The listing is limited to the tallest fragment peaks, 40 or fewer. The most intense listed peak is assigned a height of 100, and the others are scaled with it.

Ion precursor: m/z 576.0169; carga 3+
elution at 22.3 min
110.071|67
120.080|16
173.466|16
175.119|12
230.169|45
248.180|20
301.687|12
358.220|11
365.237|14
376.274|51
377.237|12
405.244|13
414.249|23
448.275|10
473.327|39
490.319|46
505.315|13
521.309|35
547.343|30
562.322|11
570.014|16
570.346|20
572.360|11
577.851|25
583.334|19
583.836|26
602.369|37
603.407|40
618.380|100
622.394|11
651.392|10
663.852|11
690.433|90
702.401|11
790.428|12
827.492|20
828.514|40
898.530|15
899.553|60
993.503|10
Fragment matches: y1 +K[TMT6plex] = 376.274, y2 +N = 490.319, y3 +L = 603.407, y4 +S = 690.433, y5 +H = 827.492, y5^2+ = 414.249, y6 +A = 898.530, b1 +[TMT6plex]-F = 377.237, b2 +A = 448.275, b3 +V = 547.343, b4 +A = 618.380, b6 +PI = 828.514, b7 +A = 899.553, b9^2+ +HS = 562.322, y5-H2O^2+ = 405.244, precursor-H2O^3+ = 570.014, precursor-NH3^3+ = 570.346, imm(H) = 110.071, imm(F) = 120.080, tag ion = 230.169
Match: [TMT6plex]-FAVAPIAHSLNK[TMT6plex] (high, 99%)
Modifications: a TMT 6/10/11-plex tag on the N-terminus and a TMT 6/10/11-plex tag on K12
Precursor mass error: -3.2 ppm
Bond coverage: 10 of 11
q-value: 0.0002
Protein: J domain-containing protein (CTHT_0070160, G0SHI7)
Neutral mass: 1725.029 Da

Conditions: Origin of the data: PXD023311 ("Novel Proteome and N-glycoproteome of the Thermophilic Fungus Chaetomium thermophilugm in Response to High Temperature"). Derived from Thermochaetoides thermophila. Protein cleavage by trypsin. MS instrument: Q Exactive Plus | fragmentation: HCD.